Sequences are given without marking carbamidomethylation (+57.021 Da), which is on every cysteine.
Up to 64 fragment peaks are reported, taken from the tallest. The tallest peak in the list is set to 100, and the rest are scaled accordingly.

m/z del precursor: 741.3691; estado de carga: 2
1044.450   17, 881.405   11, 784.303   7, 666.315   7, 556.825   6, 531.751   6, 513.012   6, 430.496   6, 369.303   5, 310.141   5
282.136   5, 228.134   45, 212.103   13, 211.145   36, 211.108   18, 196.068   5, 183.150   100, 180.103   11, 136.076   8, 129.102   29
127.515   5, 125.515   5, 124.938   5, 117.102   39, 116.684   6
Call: VQPIYGGTNEIM[Dioxidation]K
How sure: low
Measured neutral mass: 1480.724 Da
Marked peaks:
1044.450   17 [y9], 881.405   11 [y8], 784.303   7 [?], 666.315   7 [y5], 556.825   6 [?], 531.751   6 [?], 513.012   6 [?], 430.496   6 [?], 369.303   5 [?], 310.141   5 [y2]
282.136   5 [?], 228.134   45 [b2], 212.103   13 [?], 211.145   36 [?], 211.108   18 [b2-NH3], 196.068   5 [?], 183.150   100 [?], 180.103   11 [?], 136.076   8 [imm Y], 129.102   29 [y1-H2O]
127.515   5 [?], 125.515   5 [?], 124.938   5 [?], 117.102   39 [?], 116.684   6 [?]

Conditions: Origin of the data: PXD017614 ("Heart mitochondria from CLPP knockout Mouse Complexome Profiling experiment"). The sample was taken from Mus musculus. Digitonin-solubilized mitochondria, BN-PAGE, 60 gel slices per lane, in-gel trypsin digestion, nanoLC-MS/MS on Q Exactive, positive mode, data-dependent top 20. Recorded for this sample: material: heart mitochondria; extract: digitonin, BN-PAGE gel slices. The proteins were cleaved with trypsin. Measurements were performed with Q Exactive as the instrument. These are deconvoluted peaks, so an ion of higher charge, the precursor included, can appear at its 1+ m/z.